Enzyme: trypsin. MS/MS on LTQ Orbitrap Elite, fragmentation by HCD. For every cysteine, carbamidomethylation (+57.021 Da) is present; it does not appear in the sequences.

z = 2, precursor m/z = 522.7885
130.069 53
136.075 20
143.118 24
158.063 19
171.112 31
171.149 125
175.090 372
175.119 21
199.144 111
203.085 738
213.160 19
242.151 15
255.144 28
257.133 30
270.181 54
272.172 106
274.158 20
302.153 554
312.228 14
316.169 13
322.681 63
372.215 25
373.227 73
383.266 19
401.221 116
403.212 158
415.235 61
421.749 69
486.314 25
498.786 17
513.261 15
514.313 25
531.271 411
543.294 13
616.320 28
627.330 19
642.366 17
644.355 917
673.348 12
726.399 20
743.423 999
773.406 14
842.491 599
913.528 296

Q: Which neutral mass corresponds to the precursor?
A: The calculation (m/z − 1.00728) × 2 returns 1043.562 Da.

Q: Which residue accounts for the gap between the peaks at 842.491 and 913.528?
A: They sit 71.037 apart, and that matches alanine (A) (residue mass 71.037).

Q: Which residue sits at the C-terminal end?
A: R = arginine.

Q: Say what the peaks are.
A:
int. AV-CO 143.118
int. AV 171.112
int. VV-CO 171.149
a2 175.090
y1 175.119
int. VV 199.144
b2 203.085
int. VL 213.160
int. LQ 242.151
y2-NH3 255.144
int. AVV 270.181
y2 272.172
a3 274.158
b3 302.153
int. VVL 312.228
y5++ 322.681
y6++ 372.215
a4 373.227
int. AVVL 383.266
b4 401.221
y3 403.212
y7++ 421.749
y4-H2O 513.261
y4 531.271
y5-NH3 627.330
b6 642.366
y5 644.355
y6-NH3 726.399
y6 743.423
b7 773.406
y7 842.491
y8 913.528

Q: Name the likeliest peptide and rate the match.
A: MAVVLQMPR, 99%

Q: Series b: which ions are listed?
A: b2, b3, b4, b6 and b7.

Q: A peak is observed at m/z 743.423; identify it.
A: m/z 743.423, ion y6, the last 6 residues (VLQMPR), charge 1+.

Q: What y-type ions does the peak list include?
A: y1, y2, y3, y4, y5, y6, y7 and y8.

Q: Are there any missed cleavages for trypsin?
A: None present.